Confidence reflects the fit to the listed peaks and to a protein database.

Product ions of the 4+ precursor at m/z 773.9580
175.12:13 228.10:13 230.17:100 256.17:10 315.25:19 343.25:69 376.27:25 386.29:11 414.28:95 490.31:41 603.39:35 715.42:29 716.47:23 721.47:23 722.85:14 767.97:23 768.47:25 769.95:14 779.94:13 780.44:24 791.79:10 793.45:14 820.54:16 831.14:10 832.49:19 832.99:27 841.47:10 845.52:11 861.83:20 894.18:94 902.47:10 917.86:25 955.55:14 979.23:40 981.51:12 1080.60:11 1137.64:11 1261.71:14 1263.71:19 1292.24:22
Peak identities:
whole tag	230.17
a1	315.25
b1	343.25
y1	376.27
a2	386.29
b2	414.28
y2	490.31
y3	603.39
y10(2+)	715.42
y4	716.47
b5	721.47
b10(2+)	767.97
b10(2+)+i	768.47
y11(2+)	779.94
y11(2+)+i	780.44
b6	820.54
b11(2+)	832.49
b11(2+)+i	832.99
y5	845.52
y14(2+)	1080.60
Best candidate: [TMT6plex]-LAPPLVIK[TMT6plex]EDEIRESVEIINK[TMT6plex]
How sure: confident
Source protein: Ornithine aminotransferase, mitochondrial (Oat, P29758)
Location: 414-434
Taxon: Mus musculus
Observed mass: 3091.803 Da
Order taken from the database: P3-L5, K8-D10, I12-V16

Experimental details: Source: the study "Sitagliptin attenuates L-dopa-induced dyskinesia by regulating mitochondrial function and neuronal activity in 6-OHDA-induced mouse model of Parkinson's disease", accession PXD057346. The sample analysed here came from Mus musculus. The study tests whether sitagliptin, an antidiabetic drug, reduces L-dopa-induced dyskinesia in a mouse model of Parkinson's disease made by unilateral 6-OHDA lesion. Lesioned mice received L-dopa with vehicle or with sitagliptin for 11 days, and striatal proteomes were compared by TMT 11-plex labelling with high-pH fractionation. Sample conditions: run type: fraction series; material: striatum; mixed conditions: vehicle + L-dopa and sitagliptin + L-dopa; fraction: fraction 11. The protein sample was treated with trypsin for digestion. Instrument: Orbitrap Exploris 240; fragmentation: HCD.